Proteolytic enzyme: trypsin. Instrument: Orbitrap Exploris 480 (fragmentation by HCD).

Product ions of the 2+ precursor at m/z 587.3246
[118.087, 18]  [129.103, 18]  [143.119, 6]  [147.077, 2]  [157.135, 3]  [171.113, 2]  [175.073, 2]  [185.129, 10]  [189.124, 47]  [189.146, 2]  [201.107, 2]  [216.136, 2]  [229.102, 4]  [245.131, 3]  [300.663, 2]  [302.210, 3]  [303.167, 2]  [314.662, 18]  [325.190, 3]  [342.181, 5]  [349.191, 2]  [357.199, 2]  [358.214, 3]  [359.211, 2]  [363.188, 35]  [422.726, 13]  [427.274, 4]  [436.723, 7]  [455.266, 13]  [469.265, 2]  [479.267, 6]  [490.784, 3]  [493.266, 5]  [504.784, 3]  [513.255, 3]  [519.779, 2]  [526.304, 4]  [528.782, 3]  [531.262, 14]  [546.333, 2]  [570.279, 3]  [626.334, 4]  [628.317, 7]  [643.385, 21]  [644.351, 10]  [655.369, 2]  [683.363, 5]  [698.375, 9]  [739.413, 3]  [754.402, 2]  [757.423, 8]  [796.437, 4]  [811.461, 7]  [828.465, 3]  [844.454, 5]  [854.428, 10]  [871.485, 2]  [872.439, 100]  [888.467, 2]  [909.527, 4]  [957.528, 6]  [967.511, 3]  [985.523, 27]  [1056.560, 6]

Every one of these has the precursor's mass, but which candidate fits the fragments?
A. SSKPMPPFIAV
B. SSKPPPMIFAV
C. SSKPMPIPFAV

Answer: A (SSKPMPPFIAV). Compare the matched b and y ions: 18 for A, 10 for B and 14 for C.

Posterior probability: 99%
Ions assigned:
118.087: y1+ +V
189.124: y2+ +A
302.210: y3+ +I
546.333: y5+ +PF
643.385: y6+ +P
871.485: y8+ +PM
175.073: b2+ +SS
303.167: b3+ +K
531.262: b5+ +PM
628.317: b6+ +P
314.662: b6++
363.188: b7++ +P
872.439: b8+ +F
436.723: b8++
985.523: b9+ +I
493.266: b9++
1056.560: b10+ +A
528.782: b10++
171.113: y2-H2O+
513.255: b5-H2O+
854.428: b8-H2O+
967.511: b9-H2O+
519.779: b10-H2O++
147.077: a2+
957.528: a9+
157.135: internal IA-CO
185.129: internal IA
201.107: internal PM-CO
216.136: internal SK
229.102: internal PM
245.131: internal PF
342.181: internal PPF
357.199: internal KPM
358.214: internal PFI
455.266: internal PPFI
526.304: internal PPFIA
570.279: internal PMPPF
683.363: internal PMPPFI